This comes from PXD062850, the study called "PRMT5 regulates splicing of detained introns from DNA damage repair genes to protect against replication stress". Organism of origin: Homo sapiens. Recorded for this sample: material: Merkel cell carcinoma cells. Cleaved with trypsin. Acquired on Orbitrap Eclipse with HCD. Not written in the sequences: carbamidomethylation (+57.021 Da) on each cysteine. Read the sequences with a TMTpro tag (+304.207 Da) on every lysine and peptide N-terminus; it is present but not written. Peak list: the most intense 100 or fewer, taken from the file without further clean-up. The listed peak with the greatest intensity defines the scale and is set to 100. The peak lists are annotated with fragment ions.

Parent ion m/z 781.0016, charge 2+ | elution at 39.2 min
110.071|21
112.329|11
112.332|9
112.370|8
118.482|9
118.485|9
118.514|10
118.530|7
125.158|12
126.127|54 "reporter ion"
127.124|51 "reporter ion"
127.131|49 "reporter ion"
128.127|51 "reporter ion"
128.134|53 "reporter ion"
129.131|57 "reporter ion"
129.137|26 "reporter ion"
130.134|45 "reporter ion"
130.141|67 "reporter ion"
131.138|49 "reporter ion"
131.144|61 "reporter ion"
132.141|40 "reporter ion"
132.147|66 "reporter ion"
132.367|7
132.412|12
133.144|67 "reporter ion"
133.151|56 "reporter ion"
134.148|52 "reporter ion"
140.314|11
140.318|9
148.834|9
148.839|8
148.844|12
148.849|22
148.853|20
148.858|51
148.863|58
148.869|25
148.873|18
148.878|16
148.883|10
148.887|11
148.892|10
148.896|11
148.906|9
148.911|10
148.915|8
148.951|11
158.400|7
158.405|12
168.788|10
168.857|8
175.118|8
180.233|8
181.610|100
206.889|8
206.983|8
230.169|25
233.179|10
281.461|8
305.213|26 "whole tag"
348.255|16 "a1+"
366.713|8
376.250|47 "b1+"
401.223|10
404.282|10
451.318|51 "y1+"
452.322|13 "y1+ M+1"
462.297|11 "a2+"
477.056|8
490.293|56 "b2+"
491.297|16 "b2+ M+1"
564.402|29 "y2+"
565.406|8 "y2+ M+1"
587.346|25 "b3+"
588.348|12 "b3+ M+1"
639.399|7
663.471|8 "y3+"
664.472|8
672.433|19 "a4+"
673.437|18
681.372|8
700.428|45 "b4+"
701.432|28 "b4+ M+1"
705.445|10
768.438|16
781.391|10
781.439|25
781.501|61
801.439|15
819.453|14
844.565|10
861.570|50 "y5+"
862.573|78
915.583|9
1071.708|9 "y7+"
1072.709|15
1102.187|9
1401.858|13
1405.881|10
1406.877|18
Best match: ANPIPTVLK
Chance of being right: 0.99
Share of listed intensity explained: 55%
Backbone bonds with an ion: 7 of 8
Order not shown by the fragments: P5-T6